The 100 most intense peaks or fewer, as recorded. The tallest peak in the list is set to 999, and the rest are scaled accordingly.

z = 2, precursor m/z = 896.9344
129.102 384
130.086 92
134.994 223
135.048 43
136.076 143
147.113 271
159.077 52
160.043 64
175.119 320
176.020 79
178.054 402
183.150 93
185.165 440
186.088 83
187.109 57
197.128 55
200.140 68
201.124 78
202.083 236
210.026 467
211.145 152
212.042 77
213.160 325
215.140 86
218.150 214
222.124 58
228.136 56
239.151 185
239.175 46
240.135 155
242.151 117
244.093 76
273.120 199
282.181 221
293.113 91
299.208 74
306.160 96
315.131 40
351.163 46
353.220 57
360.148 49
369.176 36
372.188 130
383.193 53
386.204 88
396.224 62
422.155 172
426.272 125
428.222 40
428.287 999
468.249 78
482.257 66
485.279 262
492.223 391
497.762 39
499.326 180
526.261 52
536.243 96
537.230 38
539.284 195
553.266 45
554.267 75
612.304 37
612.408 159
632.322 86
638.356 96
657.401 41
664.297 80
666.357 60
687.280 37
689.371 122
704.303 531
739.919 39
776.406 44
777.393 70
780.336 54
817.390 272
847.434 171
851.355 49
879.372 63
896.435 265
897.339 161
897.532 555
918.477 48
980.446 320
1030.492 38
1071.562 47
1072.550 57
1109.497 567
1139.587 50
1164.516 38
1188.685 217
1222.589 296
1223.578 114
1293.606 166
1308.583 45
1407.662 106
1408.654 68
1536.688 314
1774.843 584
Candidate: QKENAIEYLPDGEMR
Reliability: 99%
Mods: none | Share of listed intensity explained: 30% | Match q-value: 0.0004 | Organism: Saccharomyces cerevisiae | Precursor neutral mass: 1791.854 Da
Assigned peaks:
Imm-Y 136.076
y1+ 175.119
b2-H2O+ 239.151
b2-NH3+ 240.135
y2+ 306.160
int ENA 315.131
b3-NH3+ 369.176
int KEN 372.188
int LPDG 383.193
b3+ 386.204
y4+ 492.223
b5-H2O+ 553.266
b5-NH3+ 554.267
b6-H2O+ 666.357
y6-NH3+ 687.280
y6+ 704.303
y7+ 817.390
y8+ 980.446
b9-H2O+ 1071.562
y9+ 1109.497
y10+ 1222.589
y11+ 1293.606
y12+ 1407.662
y12+ isotope 1408.654
y13+ 1536.688

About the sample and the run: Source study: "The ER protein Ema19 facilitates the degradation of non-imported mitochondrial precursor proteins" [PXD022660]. The study covers Chlamydomonas reinhardtii and Saccharomyces cerevisiae. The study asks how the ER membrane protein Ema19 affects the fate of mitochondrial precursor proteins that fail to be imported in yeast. Conditions of this sample: material: cell lysate; medium: full medium with 2% glucose; extract: GFP-Trap co-immunoprecipitation, on-bead tryptic digest. Digestion: trypsin. Run on Q Exactive HF. These are deconvoluted peaks, so an ion of higher charge, the precursor included, can appear at its 1+ m/z.